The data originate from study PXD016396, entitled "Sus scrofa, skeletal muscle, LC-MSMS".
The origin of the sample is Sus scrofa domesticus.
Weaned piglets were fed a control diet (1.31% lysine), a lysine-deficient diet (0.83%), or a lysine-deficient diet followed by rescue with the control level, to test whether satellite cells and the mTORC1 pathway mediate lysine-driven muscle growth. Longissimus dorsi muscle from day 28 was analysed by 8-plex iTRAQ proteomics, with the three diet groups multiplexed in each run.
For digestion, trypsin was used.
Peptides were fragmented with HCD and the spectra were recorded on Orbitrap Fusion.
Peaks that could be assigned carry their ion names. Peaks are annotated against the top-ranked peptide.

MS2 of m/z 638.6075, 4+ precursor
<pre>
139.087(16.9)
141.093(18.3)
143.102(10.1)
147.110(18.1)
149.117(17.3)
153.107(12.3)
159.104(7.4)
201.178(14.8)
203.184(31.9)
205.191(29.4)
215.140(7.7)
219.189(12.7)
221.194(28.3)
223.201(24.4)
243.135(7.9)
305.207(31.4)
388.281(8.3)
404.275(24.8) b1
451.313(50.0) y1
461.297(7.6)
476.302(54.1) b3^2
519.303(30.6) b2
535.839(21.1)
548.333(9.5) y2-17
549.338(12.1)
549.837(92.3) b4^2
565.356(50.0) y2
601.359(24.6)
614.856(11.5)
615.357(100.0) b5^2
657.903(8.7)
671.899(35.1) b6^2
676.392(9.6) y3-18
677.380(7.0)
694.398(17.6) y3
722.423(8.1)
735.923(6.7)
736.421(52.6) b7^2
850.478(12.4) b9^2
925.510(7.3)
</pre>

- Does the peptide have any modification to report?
  Yes, the following: an iTRAQ 8-plex tag on the N-terminus, an iTRAQ 8-plex tag on K3 and an iTRAQ 8-plex tag on K14.

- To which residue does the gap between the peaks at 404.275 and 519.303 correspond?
  The step is 115.028; aspartate (D) has residue mass 115.027 and matches it.

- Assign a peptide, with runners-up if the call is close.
  (itraq8)-VDK(itraq8)FMIELDGTENK(itraq8)
Certainty: high

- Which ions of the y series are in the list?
  y1, y2 and y3.

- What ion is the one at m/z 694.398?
  The ion y3 gives the peak at m/z 694.398; it corresponds to the last 3 residues (ENK), charge 1+.